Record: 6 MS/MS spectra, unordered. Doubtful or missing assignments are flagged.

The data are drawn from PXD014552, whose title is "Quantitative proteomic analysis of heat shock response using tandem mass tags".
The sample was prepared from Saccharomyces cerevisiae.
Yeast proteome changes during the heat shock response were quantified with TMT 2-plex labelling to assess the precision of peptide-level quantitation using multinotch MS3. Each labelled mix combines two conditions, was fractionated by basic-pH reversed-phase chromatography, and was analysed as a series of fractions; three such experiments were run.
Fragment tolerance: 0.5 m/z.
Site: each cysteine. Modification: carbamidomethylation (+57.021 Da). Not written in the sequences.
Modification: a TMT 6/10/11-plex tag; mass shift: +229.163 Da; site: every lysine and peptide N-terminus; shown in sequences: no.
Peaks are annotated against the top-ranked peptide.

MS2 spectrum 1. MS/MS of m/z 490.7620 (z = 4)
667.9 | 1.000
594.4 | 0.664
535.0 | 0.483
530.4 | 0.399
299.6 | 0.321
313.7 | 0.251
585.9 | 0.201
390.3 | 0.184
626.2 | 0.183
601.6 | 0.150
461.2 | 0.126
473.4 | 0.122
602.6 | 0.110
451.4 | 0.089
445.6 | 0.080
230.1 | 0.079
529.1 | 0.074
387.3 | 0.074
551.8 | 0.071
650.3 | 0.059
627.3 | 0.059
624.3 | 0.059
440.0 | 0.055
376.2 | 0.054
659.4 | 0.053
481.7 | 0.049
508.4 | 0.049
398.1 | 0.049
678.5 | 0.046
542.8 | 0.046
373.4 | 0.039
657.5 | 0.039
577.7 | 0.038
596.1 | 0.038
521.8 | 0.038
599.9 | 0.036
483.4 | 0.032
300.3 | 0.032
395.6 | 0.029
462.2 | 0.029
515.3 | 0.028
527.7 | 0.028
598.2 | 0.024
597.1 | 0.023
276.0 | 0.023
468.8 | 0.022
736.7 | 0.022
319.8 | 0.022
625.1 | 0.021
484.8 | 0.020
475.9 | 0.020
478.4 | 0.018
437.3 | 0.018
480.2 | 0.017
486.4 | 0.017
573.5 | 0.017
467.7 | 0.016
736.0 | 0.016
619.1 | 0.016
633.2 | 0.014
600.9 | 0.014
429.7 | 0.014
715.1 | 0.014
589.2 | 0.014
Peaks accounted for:
* 376.2 = y1 +K
* 473.4 = y5^2+
* 530.4 = y6^2+ +N
* 594.4 = y7^2+ +Q
* 667.9 = y8^2+ +F
* 445.6 = y8^3+
* 390.3 = b1 +C
* 626.2 = b3 +VH
* 313.7 = b3^2+
* 451.4 = b5^2+ +FQ
* 461.2 = a2
* 627.3 = b3 iso1
Hits:
1. CVHFQNSYYRK 0.99
Theoretical neutral mass: 1959.0191 Da

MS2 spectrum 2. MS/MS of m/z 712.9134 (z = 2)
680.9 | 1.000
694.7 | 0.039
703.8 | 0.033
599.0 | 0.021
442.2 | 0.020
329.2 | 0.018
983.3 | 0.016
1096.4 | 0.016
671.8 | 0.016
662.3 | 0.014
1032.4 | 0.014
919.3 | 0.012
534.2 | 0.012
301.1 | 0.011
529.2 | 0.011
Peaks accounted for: none
Hits: unassigned

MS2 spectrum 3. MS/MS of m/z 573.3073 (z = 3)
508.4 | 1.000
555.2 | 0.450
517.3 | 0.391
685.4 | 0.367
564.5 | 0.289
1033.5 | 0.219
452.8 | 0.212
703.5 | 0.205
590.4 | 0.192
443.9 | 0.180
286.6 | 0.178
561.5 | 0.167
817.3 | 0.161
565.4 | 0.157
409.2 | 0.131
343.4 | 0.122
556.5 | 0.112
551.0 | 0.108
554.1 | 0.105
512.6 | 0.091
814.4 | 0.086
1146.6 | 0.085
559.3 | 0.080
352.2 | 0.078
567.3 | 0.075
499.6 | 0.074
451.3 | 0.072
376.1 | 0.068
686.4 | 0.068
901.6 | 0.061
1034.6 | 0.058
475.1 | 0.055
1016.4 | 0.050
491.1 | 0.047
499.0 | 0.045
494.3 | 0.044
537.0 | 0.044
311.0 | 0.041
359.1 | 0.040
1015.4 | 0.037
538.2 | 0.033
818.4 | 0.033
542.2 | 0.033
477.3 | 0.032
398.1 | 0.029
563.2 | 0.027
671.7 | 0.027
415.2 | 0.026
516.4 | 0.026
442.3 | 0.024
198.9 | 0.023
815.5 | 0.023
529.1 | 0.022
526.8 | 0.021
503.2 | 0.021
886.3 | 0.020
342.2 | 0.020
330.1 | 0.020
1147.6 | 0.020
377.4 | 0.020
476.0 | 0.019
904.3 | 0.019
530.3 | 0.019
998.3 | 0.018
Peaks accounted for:
* 376.1 = y3 +NSR
* 475.1 = y4 +V
* 286.6 = y5^2+ +P
* 685.4 = y6 +L
* 343.4 = y6^2+
* 814.4 = y7 +E
* 901.6 = y8 +S
* 451.3 = y8^2+
* 508.4 = y9^2+ +N
* 477.3 = b2 +SC
* 590.4 = b3 +I
* 703.5 = b4 +L
* 817.3 = b5 +N
* 409.2 = b5^2+
* 452.8 = b6^2+ +S
* 1033.5 = b7 +E
* 517.3 = b7^2+
* 1146.6 = b8 +L
* 359.1 = y3-NH3
* 554.1 = y5-H2O
* 555.2 = y5-NH3
* 443.9 = b6-H2O^2+
* 476.0 = y4 iso1
* 686.4 = y6 iso1
* 815.5 = y7 iso1
* 818.4 = b5 iso1
* 1034.6 = b7 iso1
* 1147.6 = b8 iso1
Hits:
1. SCILNSELPVNSR 0.99
Theoretical neutral mass: 1716.9032 Da

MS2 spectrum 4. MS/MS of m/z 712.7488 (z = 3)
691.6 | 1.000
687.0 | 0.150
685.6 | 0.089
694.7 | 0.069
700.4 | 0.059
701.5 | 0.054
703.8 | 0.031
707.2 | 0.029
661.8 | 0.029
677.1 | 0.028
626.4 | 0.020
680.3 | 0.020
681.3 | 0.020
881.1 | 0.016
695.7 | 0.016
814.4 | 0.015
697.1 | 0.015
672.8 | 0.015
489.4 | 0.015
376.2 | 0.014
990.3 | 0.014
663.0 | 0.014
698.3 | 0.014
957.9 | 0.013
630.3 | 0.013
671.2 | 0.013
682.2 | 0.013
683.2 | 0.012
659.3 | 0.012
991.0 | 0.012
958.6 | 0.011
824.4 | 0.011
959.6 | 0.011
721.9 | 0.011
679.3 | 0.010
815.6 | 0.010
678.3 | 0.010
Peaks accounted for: none
Hits: unassigned

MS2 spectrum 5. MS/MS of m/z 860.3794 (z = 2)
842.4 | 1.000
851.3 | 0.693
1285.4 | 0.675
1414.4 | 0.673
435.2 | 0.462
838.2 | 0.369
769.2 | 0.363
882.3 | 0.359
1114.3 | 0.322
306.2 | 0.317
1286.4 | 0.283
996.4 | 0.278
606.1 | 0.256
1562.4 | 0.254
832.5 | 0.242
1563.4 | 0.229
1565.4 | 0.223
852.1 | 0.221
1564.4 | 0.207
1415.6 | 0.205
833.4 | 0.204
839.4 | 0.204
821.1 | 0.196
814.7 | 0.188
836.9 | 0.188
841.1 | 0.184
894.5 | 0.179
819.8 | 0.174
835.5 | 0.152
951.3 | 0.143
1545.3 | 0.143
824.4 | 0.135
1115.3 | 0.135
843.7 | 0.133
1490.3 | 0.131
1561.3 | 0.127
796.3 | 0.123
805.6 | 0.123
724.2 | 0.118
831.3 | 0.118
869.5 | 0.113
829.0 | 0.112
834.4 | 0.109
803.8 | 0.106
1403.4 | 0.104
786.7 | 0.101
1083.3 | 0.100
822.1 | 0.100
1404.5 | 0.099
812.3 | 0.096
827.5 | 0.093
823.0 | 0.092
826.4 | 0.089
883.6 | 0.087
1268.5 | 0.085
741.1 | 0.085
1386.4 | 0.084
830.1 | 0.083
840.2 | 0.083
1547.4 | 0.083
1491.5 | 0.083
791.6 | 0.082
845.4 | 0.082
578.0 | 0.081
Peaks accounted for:
* 306.2 = y2 +MR
* 435.2 = y3 +E
* 724.2 = y6 +SSD
* 838.2 = y7 +N
* 951.3 = y8 +I
* 1114.3 = y9 +Y
* 1403.4 = y11 +CE
* 606.1 = b3 +SCE
* 769.2 = b4 +Y
* 882.3 = b5 +I
* 996.4 = b6 +N
* 1083.3 = b7 +S
* 1285.4 = b9 +SD
* 1414.4 = b10 +E
* 1545.3 = b11 +M
* 1268.5 = b9-NH3
* 741.1 = a4
* 1386.4 = y11-NH3 or a10
* 851.3 = p-H2O^2+
* 1115.3 = y9 iso1
* 1286.4 = b9 iso1
* 1404.5 = y11 iso1
* 1415.6 = b10 iso1
Hits:
1. SCEYINSSDEMR 0.99
Theoretical neutral mass: 1718.7443 Da

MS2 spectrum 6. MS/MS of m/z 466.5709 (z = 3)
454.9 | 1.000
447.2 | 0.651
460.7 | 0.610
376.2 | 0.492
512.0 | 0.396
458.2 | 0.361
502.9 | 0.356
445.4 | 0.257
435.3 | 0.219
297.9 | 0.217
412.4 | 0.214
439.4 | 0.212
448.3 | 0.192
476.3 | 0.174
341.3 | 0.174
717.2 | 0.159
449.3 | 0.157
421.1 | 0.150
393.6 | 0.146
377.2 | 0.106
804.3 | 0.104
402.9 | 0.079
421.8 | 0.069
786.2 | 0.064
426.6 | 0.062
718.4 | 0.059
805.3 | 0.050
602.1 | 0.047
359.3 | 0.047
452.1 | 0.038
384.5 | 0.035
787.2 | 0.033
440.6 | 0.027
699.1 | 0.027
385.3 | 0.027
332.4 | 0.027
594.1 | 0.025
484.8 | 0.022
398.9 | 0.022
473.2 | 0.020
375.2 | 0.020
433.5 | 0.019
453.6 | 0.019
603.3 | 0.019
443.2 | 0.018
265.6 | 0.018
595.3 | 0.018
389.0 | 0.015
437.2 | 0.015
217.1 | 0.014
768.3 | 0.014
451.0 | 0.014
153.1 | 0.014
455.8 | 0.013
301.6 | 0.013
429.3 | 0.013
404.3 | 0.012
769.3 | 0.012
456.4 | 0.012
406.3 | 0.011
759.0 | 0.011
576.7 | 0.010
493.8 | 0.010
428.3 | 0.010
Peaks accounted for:
* 376.2 = y1 +K
* 447.2 = y2 +A
* 594.1 = y3 +M[+15.9949]
* 297.9 = y3^2+
* 341.3 = y4^2+ +S
* 398.9 = y5^2+ +D
* 473.2 = b2 +EN
* 602.1 = b3 +E
* 717.2 = b4 +D
* 804.3 = b5 +S
* 402.9 = b5^2+
* 476.3 = b6^2+ +M[+15.9949]
* 512.0 = b7^2+ +A
* 786.2 = b5-H2O
* 393.6 = b5-H2O^2+
* 502.9 = b7-H2O^2+
* 445.4 = a2
* 460.7 = p-H2O^3+
* 377.2 = y1 iso1
* 448.3 = y2 iso1
* 603.3 = b3 iso1
* 718.4 = b4 iso1
* 787.2 = b5-H2O iso1
* 805.3 = b5 iso1
Hits:
1. ENEDSM[+15.9949]AK 0.99
Theoretical neutral mass: 1396.6910 Da